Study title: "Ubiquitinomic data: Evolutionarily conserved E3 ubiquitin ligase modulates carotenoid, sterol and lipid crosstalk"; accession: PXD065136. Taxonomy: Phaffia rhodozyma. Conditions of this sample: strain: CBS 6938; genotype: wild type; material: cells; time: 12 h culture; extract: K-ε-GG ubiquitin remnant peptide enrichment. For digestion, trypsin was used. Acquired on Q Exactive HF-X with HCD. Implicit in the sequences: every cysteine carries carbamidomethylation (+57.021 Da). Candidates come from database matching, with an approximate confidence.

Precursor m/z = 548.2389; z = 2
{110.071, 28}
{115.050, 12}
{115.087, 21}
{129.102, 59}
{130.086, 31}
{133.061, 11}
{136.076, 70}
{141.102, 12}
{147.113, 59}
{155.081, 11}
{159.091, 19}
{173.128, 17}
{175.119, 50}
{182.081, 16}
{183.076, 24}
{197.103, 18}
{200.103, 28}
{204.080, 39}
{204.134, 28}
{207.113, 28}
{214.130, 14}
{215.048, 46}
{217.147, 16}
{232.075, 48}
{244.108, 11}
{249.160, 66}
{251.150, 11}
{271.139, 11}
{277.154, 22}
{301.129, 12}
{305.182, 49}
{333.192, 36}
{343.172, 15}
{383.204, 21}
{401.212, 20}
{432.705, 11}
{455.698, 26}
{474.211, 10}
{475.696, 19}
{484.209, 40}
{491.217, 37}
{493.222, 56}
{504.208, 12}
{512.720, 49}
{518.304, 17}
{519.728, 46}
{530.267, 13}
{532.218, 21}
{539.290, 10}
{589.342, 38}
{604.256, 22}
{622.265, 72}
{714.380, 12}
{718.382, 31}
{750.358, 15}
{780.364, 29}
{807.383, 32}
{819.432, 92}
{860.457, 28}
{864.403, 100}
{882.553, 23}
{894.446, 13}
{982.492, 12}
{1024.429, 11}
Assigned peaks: [(129.102, "y1-H2O"), (130.086, "y1-NH3"), (147.113, "y1"), (159.091, "W immonium"), (204.080, "a2"), (232.075, "b2"), (333.192, "y2"), (432.705, "y5++"), (474.211, "b3"), (493.222, "y3"), (504.208, "y6-NH3++"), (512.720, "y6++"), (532.218, "int CK[+114.0429]E"), (604.256, "y4-H2O"), (622.265, "y4"), (864.403, "y5"), (1024.429, "y6")]
Best match: ACK[+114.0429]ECWK (near certain, 99%)
Molecular formula: C45H70N14O14S2; Calculated monoisotopic mass: 1094.4637 Da; Explained intensity: 35%; From protein: RBR-type E3 ubiquitin transferase (A0A0F7SPN5); Position in protein: 218-224; Taxon: Phaffia rhodozyma; Observed mass: 1094.463 Da